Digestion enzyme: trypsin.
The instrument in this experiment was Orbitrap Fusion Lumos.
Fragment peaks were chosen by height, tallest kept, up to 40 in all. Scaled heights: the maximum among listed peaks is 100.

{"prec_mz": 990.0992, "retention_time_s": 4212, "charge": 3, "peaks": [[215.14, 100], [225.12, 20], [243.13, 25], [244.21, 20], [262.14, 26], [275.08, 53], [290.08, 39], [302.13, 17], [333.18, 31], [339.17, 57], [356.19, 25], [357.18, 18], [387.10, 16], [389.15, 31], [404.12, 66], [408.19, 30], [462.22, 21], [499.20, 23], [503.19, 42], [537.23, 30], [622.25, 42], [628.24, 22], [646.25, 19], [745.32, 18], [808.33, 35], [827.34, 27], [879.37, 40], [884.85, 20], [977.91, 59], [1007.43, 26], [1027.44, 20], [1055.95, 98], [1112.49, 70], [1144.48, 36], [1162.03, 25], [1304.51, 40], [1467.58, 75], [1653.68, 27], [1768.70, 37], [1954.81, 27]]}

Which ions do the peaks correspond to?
{"y2 +DK": 262.14, "y3 +A": 333.18, "y4 +E": 462.22, "y5 +C[Carbamidomethyl]": 622.25, "y6 +W": 808.33, "y7 +A": 879.37, "y8 +Q": 1007.43, "y9 +H": 1144.48, "y10 +C[Carbamidomethyl]": 1304.51, "y11 +Y": 1467.58, "y13 +SV": 1653.68, "y13^2": 827.34, "y14 +D": 1768.70, "y14^2": 884.85, "y16 +SV": 1954.81, "y16^2": 977.91, "y17^2 +V": 1027.44, "y18^2 +G": 1055.95, "y19^2 +I": 1112.49, "y20^2 +V": 1162.03, "b2 +EI": 243.13, "b3 +N": 357.18, "b5 +C[Carbamidomethyl]E": 646.25, "b6 +V": 745.32, "b2-H2O": 225.12, "b3-H2O": 339.17, "b4-H2O": 499.20, "b5-H2O": 628.24, "a2": 215.14, "int NC[Carbamidomethyl]": 275.08, "int C[Carbamidomethyl]E": 290.08, "int SVD": 302.13, "int C[Carbamidomethyl]EV": 389.15, "int NC[Carbamidomethyl]E": 404.12, "int NC[Carbamidomethyl]EV": 503.19}

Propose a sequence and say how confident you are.
EINC[Carbamidomethyl]EVIGVSVDSVYC[Carbamidomethyl]HQAWC[Carbamidomethyl]EADK
Conf.: 99%

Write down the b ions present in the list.
b2, b3, b5 and b6.

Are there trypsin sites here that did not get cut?
No missed cleavages.

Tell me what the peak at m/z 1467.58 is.
m/z 1467.58 is due to y11, that is, the last 11 residues (YCHQAWCEADK), charge 1+.